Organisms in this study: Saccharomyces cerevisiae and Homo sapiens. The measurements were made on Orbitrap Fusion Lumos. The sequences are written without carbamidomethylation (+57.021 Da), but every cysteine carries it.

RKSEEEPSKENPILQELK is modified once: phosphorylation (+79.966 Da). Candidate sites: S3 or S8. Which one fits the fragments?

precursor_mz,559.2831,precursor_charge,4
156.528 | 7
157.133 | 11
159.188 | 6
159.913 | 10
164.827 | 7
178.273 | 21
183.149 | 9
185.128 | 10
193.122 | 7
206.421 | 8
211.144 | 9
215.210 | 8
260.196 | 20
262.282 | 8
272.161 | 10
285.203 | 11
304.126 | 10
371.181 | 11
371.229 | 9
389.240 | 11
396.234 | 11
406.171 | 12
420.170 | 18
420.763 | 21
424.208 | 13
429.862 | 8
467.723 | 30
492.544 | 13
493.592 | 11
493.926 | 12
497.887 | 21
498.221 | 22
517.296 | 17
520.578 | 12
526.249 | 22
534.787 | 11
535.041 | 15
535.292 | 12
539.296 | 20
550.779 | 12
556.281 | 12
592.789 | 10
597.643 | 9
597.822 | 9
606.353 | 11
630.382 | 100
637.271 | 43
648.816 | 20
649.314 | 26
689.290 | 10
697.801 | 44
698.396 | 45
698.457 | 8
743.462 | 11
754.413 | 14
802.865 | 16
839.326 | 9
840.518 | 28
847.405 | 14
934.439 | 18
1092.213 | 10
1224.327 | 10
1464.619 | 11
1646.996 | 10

The site is S3, and the peptide is written RKS(ph)EEEPSKENPILQELK. The ion evidence from b(6)++ at 420.170, y(12)++ at 698.396 and b(6)+ at 839.326 matches a modified S3 and not a modification on S8.

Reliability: 0.99
Fragment matches: internal PI-CO (183.15), internal PI (211.14), y(2)+ (260.20), b(2)+ (285.20), b(6)-H3PO4++ (371.18), y(3)-H2O+ (371.23), y(3)+ (389.24), b(6)++ (420.17), y(7)++ (420.76), a(3)+ (424.21), b(12)+++ (497.89), b(12)+++ M+1 (498.22), y(4)+ (517.30), precursor-H3PO4++++ (534.79), precursor-H3PO4++++ M+1 (535.04), precursor-H3PO4++++ M+2 (535.29), internal PSKEN (556.28), y(10)++ (606.35), y(5)+ (630.38), b(11)-H3PO4++ (648.82), b(11)-H3PO4++ M+1 (649.31), b(11)-NH3++ (689.29), b(11)++ (697.80), y(12)++ (698.40), y(6)+ (743.46), b(13)++ (802.87), b(6)+ (839.33), y(7)+ (840.52)